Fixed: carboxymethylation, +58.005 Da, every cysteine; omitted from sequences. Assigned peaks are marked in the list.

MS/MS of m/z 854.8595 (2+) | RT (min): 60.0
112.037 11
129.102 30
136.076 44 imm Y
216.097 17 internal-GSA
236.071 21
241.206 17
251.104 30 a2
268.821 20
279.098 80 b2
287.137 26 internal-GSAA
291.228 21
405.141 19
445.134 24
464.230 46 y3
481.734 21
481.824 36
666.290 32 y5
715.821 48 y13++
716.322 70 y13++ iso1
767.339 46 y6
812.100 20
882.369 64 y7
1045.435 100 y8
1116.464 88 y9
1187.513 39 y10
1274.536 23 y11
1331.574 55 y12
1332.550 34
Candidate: YDVGSAAYDTSDKCR
Confidence in the match: almost certain
Mods: only the fixed ones
Matched intensity: 75%
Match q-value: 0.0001
Source protein: Synaptojanin-2 (SYNJ2, O15056)
Residues: 782-796
Neutral mass: 1707.704 Da
Order not shown by the fragments: Y1-D2, S11-D12, K13-R15

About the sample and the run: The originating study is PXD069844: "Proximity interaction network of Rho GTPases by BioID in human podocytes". The sample originates from Homo sapiens. Experimental condition: material: immortalized podocytes, streptavidin pulldown; treatment: BioID bait Rac1; genotype: nucleotide-free mutant. Digestion of the proteins employed trypsin. Measurements were performed with Orbitrap Fusion as the instrument.